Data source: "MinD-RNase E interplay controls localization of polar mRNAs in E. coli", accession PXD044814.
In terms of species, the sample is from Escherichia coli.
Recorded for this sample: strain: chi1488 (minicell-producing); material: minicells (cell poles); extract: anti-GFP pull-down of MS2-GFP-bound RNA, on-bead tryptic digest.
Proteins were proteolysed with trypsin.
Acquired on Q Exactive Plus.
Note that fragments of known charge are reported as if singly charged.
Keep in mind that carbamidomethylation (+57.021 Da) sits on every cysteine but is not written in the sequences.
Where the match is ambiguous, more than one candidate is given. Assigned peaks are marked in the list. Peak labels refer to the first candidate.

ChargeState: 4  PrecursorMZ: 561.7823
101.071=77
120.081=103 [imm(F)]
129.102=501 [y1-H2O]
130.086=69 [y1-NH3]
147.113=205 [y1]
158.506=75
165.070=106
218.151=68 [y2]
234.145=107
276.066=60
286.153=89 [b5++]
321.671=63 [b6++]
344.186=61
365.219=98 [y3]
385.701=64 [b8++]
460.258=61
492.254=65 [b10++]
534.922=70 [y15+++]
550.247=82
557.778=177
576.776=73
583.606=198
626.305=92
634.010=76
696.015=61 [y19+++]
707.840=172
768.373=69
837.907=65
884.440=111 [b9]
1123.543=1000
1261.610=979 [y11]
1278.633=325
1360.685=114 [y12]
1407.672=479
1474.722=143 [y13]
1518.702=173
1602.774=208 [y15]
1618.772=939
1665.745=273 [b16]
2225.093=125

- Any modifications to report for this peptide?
  No.

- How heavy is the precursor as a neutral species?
  It is 2243.100 Da, since (m/z − 1.00728) × 4 gives that value.

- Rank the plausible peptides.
  GTKFHAGANVGCGRDHTLFAK
Est. probability: 99%

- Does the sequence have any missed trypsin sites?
  The sequence shows 2: after K3 and R14.